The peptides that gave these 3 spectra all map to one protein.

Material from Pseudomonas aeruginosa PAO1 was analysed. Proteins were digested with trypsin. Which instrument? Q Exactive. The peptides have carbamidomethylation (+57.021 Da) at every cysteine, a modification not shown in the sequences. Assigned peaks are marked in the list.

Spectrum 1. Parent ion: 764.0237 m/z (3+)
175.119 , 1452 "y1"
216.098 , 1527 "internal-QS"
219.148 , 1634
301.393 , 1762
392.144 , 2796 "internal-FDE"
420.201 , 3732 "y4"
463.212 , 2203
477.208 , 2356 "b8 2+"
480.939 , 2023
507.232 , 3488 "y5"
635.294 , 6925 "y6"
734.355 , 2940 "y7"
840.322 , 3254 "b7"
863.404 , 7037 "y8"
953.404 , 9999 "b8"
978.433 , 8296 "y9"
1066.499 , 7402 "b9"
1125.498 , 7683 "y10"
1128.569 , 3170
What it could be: {"LCDEHNALLVFDEVQSGMGR": "confident, 99%"}

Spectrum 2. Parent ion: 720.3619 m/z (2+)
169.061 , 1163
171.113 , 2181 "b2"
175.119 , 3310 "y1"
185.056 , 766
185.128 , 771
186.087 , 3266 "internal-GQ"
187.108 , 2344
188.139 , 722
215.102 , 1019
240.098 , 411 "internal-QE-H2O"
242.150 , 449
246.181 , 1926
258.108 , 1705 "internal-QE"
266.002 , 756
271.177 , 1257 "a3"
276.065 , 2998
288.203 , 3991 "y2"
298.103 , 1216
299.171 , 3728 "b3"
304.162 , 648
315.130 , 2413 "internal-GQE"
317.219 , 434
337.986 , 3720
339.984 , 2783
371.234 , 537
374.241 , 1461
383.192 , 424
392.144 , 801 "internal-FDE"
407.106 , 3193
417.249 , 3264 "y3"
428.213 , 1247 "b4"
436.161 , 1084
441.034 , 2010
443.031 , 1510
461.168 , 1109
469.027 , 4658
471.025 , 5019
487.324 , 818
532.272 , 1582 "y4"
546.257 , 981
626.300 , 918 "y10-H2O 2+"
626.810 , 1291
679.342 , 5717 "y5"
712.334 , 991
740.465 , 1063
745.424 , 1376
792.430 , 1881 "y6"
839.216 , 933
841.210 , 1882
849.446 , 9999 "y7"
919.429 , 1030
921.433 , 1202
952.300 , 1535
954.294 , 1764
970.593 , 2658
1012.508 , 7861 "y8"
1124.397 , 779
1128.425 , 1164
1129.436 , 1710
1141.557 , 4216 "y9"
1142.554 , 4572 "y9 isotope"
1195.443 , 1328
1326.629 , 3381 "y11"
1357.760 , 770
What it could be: {"IGQEYGIFDEIR": "confident, 99%"}

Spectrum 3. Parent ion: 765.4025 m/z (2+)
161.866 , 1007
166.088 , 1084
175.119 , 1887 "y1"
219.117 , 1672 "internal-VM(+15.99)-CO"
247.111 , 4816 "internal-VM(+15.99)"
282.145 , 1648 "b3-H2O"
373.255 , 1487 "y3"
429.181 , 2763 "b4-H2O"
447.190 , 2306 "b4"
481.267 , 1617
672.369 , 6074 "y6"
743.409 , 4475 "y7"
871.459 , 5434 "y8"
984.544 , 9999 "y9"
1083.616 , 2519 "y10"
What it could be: {"EAVM(+15.99)VLQASPDVVR": "confident, 99%"}

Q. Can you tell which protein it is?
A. Succinylornithine transaminase/acetylornithine aminotransferase (aruC, O30508).

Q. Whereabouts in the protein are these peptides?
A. LCDEHNALLVFDEVQSGMGR (215-234), IGQEYGIFDEIR (325-336), EAVMVLQASPDVVR (364-377).

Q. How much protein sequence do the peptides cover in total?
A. Sequence coverage is 11% (46 of 406 residues).